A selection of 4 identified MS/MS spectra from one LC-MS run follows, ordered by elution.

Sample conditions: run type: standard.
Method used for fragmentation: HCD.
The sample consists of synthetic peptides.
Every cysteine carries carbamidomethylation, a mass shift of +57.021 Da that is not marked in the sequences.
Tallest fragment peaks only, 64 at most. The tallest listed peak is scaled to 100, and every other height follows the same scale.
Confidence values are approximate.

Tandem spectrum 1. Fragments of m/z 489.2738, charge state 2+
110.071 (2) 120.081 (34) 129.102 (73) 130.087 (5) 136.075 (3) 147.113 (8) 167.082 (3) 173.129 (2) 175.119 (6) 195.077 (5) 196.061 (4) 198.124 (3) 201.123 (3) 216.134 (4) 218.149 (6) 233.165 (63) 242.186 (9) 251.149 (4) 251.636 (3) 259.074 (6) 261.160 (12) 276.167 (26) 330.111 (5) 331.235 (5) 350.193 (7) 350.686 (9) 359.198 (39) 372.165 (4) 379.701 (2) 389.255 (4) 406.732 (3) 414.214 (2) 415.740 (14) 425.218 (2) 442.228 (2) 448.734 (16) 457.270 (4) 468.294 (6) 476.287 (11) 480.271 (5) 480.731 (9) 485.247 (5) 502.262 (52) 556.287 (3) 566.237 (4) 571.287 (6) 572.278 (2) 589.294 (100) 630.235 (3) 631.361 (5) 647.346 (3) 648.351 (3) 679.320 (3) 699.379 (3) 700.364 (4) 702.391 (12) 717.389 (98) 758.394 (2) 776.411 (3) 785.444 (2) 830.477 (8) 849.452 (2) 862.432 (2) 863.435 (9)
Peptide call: FLKSPETR
Estimated confidence: 0.99
Intensity explained: 68%
Annotated peaks: 120.081 = imm(F), 175.119 = y1, 198.124 = KS-H2O internal, 216.134 = KS internal, 233.165 = a2, 242.186 = LK internal, 251.636 = y4^2, 261.160 = b2, 276.167 = y2, 350.193 = y6-H2O^2, 350.686 = y6-NH3^2, 359.198 = y6^2, 389.255 = b3, 406.732 = y7-H2O^2, 415.740 = y7^2, 442.228 = KSPE internal, 476.287 = b4, 480.271 = p-H2O^2, 502.262 = y4, 571.287 = y5-H2O, 589.294 = y5, 699.379 = y6-H2O, 700.364 = y6-NH3, 717.389 = y6, 830.477 = y7

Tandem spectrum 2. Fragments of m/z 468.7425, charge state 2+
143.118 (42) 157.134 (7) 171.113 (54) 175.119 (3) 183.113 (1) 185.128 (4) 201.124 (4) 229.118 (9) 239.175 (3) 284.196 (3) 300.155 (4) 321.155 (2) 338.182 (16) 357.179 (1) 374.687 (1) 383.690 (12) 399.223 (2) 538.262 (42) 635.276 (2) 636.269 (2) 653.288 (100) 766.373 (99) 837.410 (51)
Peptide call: VAIDAEYR
Estimated confidence: 0.99
Intensity explained: 98%
Annotated peaks: 143.118 = a2, 157.134 = AI-CO internal, 171.113 = b2, 175.119 = y1, 185.128 = AI internal, 201.124 = ID-CO internal, 229.118 = ID internal, 284.196 = b3, 300.155 = AID internal, 321.155 = y2-NH3, 338.182 = y2, 374.687 = y6-H2O^2, 383.690 = y6^2, 399.223 = b4, 538.262 = y4, 635.276 = y5-H2O, 653.288 = y5, 766.373 = y6, 837.410 = y7

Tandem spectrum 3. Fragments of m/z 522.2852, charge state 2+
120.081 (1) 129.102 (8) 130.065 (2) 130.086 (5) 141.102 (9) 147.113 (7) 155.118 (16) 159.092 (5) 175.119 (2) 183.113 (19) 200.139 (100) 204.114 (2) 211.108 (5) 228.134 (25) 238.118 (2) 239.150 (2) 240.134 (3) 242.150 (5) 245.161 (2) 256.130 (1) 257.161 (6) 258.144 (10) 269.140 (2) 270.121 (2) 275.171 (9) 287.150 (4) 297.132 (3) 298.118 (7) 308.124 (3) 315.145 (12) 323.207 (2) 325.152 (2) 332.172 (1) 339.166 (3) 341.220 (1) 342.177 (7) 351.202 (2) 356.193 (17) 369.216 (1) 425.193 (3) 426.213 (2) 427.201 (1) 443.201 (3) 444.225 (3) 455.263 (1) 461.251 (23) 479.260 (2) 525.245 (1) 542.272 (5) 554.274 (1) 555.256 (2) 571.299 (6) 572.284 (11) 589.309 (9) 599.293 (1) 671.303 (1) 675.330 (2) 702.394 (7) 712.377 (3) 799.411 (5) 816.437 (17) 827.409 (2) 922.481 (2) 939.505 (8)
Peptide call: NINIQWQK
Estimated confidence: 0.99
Intensity explained: 73%
Annotated peaks: 129.102 = y1-H2O, 130.086 = y1-NH3, 147.113 = y1, 159.092 = imm(W), 200.139 = a2, 211.108 = b2-NH3, 228.134 = b2, 242.150 = IQ internal, 257.161 = y2-H2O, 258.144 = y2-NH3, 275.171 = y2, 287.150 = QW-CO internal, 315.145 = QW internal, 325.152 = b3-NH3, 341.220 = INI internal, 342.177 = b3, 356.193 = NIQ internal, 443.201 = QWQ internal, 444.225 = y3-NH3, 455.263 = b4, 461.251 = y3, 542.272 = NIQW internal, 571.299 = y4-H2O, 572.284 = y4-NH3, 589.309 = y4, 702.394 = y5, 799.411 = y6-NH3, 816.437 = y6

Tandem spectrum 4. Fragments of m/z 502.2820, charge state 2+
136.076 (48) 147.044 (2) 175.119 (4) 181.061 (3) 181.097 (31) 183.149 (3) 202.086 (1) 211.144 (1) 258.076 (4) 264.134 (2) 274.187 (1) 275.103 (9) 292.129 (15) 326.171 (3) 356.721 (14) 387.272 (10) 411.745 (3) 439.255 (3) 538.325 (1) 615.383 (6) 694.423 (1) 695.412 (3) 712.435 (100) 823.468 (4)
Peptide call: YQPLDLVR
Estimated confidence: 0.99
Intensity explained: 85%
Annotated peaks: 136.076 = imm(Y), 175.119 = y1, 183.149 = PL-CO internal, 211.144 = PL internal, 264.134 = a2, 274.187 = y2, 275.103 = b2-NH3, 292.129 = b2, 326.171 = PLD internal, 356.721 = y6^2, 387.272 = y3, 411.745 = y7-H2O^2, 439.255 = PLDL internal, 538.325 = PLDLV internal, 615.383 = y5, 694.423 = y6-H2O, 695.412 = y6-NH3, 712.435 = y6, 823.468 = y7-NH3